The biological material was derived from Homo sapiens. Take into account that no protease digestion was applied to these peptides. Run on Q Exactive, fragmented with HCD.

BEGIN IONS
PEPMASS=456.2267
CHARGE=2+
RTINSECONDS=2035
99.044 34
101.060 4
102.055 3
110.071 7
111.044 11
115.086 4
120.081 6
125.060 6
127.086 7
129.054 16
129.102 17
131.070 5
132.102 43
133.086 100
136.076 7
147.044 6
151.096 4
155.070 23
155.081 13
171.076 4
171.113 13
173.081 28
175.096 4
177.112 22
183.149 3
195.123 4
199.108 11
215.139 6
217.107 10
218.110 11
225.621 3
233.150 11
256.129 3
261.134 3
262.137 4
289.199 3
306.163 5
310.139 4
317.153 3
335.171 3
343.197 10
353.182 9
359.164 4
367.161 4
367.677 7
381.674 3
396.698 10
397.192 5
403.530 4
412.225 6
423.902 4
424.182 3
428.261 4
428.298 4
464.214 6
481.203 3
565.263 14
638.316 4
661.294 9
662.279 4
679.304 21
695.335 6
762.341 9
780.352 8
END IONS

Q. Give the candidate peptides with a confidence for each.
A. TPGPPDNTL (0.99)

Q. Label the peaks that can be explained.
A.
m/z 132.102: y1
m/z 171.113: a2
m/z 199.108: b2
m/z 215.139: y2-H2O
m/z 233.150: y2
m/z 256.129: b3
m/z 310.139: internal-PPD
m/z 335.171: b4-H2O
m/z 353.182: b4
m/z 367.161: internal-GPPD
m/z 424.182: internal-PPDN
m/z 464.214: internal-PGPPD
m/z 565.263: b6
m/z 638.316: y6-H2O
m/z 661.294: b7-H2O
m/z 662.279: b7-NH3
m/z 679.304: b7
m/z 695.335: y7-H2O
m/z 762.341: b8-H2O
m/z 780.352: b8

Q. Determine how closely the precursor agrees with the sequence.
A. By calculation the m/z is 456.2271, which means an error of -0.8 ppm.

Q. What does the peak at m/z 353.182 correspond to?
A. The signal at m/z 353.182 corresponds to b4, namely the first 4 residues (TPGP), charge 1+.

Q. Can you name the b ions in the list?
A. b2, b3, b4, b6, b7 and b8.